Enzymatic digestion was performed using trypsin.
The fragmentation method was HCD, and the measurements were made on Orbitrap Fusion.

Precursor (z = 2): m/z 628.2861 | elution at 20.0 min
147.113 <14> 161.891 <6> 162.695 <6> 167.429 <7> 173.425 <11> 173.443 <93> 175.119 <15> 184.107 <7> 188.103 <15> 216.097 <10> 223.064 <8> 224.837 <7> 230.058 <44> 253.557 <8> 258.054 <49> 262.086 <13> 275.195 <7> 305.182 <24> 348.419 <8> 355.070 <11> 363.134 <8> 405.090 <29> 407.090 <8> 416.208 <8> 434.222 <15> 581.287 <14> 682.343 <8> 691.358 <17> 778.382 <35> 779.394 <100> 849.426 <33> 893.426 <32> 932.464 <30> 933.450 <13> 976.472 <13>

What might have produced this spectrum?
NTM(+15.99)NPTFEGTK
Estimated confidence: confident
Other possibilities: nothing close

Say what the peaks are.
y7 at 779.394, y8 at 893.426, y3 at 305.182, a2 at 188.103, y4 at 434.222, y1 at 147.113, y5 at 581.287, y9-CH4SO at 976.472, b2 at 216.097, y6 at 682.343, y4-H2O at 416.208, b3 at 363.134

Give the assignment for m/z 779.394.
The peak at m/z 779.394 belongs to y7, i.e. the last 7 residues (PTFEGTK), charge 1+.

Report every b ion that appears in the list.
b2 and b3.

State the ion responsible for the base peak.
Peak m/z 779.394 -> y7: the last 7 residues (PTFEGTK), charge 1+.